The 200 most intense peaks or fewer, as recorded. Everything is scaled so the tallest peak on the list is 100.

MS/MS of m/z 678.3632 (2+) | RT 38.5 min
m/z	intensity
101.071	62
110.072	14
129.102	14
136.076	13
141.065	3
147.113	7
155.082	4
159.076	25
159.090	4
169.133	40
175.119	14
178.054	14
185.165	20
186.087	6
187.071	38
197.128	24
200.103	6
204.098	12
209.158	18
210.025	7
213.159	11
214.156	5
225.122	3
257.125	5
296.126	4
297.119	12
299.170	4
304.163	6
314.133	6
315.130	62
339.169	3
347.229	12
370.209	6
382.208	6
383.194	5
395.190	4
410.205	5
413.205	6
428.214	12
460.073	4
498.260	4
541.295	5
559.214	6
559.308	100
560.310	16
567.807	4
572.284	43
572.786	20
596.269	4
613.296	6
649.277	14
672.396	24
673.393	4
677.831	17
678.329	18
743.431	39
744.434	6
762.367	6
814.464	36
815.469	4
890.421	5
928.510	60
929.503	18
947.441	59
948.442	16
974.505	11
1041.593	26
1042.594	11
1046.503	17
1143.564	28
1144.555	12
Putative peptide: DAQLNAALPDTVK, very high, 99%
Chemical formula: C58H98N16O21
Matched intensity: 54%
Bond coverage: 9 of 12
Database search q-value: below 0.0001
Order not fixed by the main ion series: D1-A2, P9-D10, T11-V12
Interpreted peaks: y1 = 147.113 | y3 = 347.229 | y5 = 559.308 | y6 = 672.396 | y7 = 743.431 | y8 = 814.464 | y9 = 928.510 | y10 = 1041.593 | b2 = 187.071 | b3 = 315.130 | b4 = 428.214 | b6 = 613.296 | y1-H2O = 129.102 | y5-H2O = 541.295 | b3-H2O = 297.119 | b4-H2O = 410.205 | b6-NH3 = 596.269 | a2 = 159.076 | int(NA) = 186.087 | int(AQ) = 200.103 | int(NAA) = 257.125 | int(PDT-H2O) = 296.126 | int(LNA) = 299.170 | int(PDT) = 314.133 | int(LNAA) = 370.209 | int(PDTV) = 413.205 | immonium Q = 101.071 | y5 M+1 = 560.310 | y7 M+1 = 744.434 | y8 M+1 = 815.469 | y10 M+1 = 1042.594
Probable co-eluting peptide: VLPVGQLTDEER/2 at m/z 678.36, with y1 = 175.119 | b2 = 213.159 | y2 = 304.163 | y5 = 649.277 | y6 = 762.367 | y7 = 890.421 | y8 = 947.441 | y10 = 1143.564

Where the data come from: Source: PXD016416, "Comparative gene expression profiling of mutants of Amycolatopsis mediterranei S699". This sample is of Amycolatopsis mediterranei S699 origin. Sample details: material: cells. Protease for the digest: trypsin. The mass spectrometer was Q Exactive.